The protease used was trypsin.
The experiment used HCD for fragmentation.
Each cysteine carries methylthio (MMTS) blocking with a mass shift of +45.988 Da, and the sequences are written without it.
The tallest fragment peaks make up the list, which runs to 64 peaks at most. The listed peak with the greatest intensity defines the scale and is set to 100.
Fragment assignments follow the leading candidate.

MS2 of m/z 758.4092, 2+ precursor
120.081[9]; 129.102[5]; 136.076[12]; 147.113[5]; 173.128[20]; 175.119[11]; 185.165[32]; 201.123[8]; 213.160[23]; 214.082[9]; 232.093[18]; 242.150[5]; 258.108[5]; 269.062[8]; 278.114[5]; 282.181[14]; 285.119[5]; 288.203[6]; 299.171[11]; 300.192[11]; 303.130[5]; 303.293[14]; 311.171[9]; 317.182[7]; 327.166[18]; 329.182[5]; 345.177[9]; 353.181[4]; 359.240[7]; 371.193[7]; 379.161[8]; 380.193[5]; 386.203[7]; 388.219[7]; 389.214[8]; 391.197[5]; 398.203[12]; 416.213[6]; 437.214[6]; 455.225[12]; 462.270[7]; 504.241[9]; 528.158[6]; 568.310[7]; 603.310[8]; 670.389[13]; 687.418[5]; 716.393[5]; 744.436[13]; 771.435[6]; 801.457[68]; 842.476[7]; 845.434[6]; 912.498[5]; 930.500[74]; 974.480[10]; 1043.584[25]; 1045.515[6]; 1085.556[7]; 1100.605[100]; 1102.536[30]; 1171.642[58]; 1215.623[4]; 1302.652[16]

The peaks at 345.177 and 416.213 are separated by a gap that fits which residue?
The difference is 71.036, which corresponds to alanine (A), residue mass 71.037.

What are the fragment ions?
y1 +R 175.119
y2 +L 288.203
y3 +A 359.240
y6 +SQL 687.418
y7 +G 744.436
y8 +G 801.457
y9 +E 930.500
y10 +L 1043.584
y11 +G 1100.605
y12 +A 1171.642
b3 +SGS 232.093
b4 +I 345.177
b5 +A 416.213
y6-NH3 670.389
y9-H2O 912.498
b3-H2O 214.082
b4-H2O 327.166
b5-H2O 398.203
b6-H2O 455.225
b7-H2O 568.310
a4 317.182
a5 388.219
int SI-CO 173.128
int SI 201.123
int QL 242.150
int SQL-H2O 311.171
int SQL 329.182
int AGLE 371.193
int GSQL 386.203

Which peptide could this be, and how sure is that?
SGSIAGLEGGSQLALR [almost certain]

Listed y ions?
y1, y2, y3, y6, y7, y8, y9, y10, y11 and y12.

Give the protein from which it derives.
Unconventional myosin-XVIIIa (Myo18a, Q9JMH9), residues 981 to 996.